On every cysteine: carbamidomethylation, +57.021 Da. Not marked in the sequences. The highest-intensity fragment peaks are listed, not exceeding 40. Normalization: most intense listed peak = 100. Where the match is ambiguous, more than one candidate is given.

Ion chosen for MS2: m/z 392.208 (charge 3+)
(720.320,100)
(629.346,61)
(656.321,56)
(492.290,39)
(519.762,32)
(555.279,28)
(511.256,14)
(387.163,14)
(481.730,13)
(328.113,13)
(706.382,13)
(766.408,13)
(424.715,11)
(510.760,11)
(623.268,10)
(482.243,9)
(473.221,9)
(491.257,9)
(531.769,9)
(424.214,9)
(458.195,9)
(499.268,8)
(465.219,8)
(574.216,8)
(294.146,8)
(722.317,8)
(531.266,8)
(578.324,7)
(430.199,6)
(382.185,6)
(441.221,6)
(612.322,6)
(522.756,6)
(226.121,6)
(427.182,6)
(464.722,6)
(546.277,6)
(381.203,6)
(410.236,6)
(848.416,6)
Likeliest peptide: LVNKPDDVM[Oxidation]K - almost certain, 99%
Explained intensity: 45%
Bonds covered: 6 of 9
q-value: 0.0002
Precursor neutral mass: 1173.602 Da
Order not fixed by the main ion series: D6-V8, M9-K10
Peak assignments: 294.15 (y2); 328.11 (int PDD); 424.72 (y7^2); 427.18 (int PDDV); 473.22 (y8-NH3^2); 481.73 (y8^2); 499.27 (y9-CH4SO^2); 522.76 (y9-NH3^2); 531.27 (y9^2); 531.77 (y9^2 M+1); 574.22 (int PDDVM[Oxidation]); 623.27 (y5); 656.32 (y6-CH4SO); 720.32 (y6); 848.42 (y7)

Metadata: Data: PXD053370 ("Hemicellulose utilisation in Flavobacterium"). Organism(s): Flavobacterium sp. F52. Recorded for this sample: material: whole cells; medium: minimal A medium with glucose. The proteins had been digested by trypsin. MS/MS acquired on Orbitrap Fusion.